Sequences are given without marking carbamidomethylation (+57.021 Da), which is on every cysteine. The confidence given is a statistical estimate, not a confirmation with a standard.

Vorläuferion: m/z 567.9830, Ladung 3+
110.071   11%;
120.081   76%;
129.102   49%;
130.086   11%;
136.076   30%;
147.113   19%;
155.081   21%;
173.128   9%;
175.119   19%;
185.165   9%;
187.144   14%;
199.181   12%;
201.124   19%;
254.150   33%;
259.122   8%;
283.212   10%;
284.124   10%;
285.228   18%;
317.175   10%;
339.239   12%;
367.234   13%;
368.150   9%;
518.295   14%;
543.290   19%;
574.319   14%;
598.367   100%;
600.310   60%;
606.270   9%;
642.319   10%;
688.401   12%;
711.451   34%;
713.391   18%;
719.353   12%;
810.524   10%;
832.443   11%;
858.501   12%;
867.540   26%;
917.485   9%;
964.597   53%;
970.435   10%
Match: IKPGEIFGFLGPNGAGK (high)
Mods: none | Theoretical neutral mass: 1700.9250 Da | Intensity explained: 37% | Bonds covered: 6 of 16 | Neutral mass: 1700.927 Da | Peptide ends: one end was not made by the enzyme | Stretches of unproven order: I1-P3, G4-F7, G8-F9, P12-G16
Marked peaks: imm(F) = 120.081, y1-H2O = 129.102, y1-NH3 = 130.086, y1 = 147.113, b5-H2O++ = 254.150, internal-PGE = 284.124, b3 = 339.239, y6 = 543.290, y7 = 600.310, y8 = 713.391, y10 = 917.485

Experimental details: The proteins had been digested by trypsin. The spectra were recorded on Orbitrap Exploris 480.